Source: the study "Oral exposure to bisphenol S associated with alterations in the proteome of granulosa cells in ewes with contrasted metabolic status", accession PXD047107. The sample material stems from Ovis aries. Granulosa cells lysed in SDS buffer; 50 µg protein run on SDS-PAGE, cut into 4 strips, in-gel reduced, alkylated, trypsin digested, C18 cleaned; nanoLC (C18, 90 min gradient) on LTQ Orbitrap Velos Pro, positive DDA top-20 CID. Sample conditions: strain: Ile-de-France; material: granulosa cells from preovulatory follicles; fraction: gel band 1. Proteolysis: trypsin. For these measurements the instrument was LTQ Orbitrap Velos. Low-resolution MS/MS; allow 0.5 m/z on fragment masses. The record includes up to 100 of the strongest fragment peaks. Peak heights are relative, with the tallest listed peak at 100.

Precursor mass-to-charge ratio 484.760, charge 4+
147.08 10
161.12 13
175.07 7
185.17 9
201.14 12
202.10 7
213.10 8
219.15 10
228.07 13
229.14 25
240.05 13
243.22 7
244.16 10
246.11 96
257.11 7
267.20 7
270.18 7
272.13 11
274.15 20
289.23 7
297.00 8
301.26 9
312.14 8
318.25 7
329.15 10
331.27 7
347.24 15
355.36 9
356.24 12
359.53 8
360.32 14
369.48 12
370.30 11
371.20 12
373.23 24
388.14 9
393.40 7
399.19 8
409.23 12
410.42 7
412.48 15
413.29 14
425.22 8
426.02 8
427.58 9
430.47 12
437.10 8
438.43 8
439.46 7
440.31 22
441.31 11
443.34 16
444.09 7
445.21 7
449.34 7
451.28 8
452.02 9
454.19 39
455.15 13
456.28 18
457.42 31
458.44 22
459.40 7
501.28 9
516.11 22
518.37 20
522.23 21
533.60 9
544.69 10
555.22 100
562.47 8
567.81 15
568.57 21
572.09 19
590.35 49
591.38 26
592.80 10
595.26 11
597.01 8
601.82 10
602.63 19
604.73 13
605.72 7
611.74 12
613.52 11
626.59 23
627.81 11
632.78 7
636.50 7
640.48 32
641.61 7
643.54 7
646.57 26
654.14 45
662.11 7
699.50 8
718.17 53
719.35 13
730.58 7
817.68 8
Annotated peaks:
147.08	y1 +K
347.24	y3 +TV
590.35	y5 +DQ
518.37	y9^2
567.81	y10^2 +V
654.14	y12^2 +GD
718.17	y13^2 +K
555.22	y15^3 +VE
274.15	b2 +C[Carbamidomethyl]L
373.23	b3 +V
451.28	b8^2
246.11	y2 or a2
Suggested sequence: C[Carbamidomethyl]LVEKGDVAFVKDQTVK [very strong]
Formula: C85H142N22O27S | Theoretical neutral mass: 1935.0135 Da | Share of listed intensity explained: 30% | Bonds covered: 9 of 16 | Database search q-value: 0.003 | Stretches of unproven order: C1-L2, G6-D7, A9-K12, D13-Q14, T15-V16